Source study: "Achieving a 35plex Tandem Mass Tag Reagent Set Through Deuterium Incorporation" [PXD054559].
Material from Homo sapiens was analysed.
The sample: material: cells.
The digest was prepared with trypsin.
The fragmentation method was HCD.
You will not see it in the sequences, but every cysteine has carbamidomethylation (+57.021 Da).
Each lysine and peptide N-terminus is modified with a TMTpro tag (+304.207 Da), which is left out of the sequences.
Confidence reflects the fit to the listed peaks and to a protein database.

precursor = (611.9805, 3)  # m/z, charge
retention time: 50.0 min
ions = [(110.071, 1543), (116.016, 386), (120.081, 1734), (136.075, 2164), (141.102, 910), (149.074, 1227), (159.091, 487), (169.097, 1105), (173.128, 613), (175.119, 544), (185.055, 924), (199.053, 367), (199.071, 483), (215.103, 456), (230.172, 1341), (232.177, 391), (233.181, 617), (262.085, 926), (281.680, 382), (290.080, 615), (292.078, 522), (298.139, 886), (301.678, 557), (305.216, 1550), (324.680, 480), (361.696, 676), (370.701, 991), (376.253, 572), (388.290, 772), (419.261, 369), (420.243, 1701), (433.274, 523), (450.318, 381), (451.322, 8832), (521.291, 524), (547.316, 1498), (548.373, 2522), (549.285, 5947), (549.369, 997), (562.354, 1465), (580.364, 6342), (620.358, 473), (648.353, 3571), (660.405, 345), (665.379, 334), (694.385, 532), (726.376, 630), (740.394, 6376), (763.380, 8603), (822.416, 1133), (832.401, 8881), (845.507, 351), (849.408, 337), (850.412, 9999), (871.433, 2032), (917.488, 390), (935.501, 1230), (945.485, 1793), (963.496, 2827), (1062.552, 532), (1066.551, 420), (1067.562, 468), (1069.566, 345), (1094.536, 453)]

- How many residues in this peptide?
  Peptide length = 10 residues.

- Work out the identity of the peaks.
  y1 +K = 451.322, y2 +E = 580.364, y3 +C = 740.394, y3(2+) = 370.701, y4 +M = 871.433, b1 +D = 420.243, b2 +E = 549.285, b3 +V = 648.353, b4 +D = 763.380, b5 +S = 850.412, b6 +L = 963.496, b7 +M = 1094.536, y2-H2O = 562.354, y2-H2O(2+) = 281.680, y3-H2O(2+) = 361.696, b5-H2O = 832.401, b6-H2O = 945.485, a2 = 521.291, a3 = 620.358, a5 = 822.416, a6 = 935.501, int VD = 215.103, int CE-CO = 262.085, int CE = 290.080, int MC = 292.078, tag ion = 305.216

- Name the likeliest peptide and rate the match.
  #1 DEVDSLMCEK (99%)

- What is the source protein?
  Serine/threonine-protein kinase N2 (PKN2, Q16513), residues 697 to 706.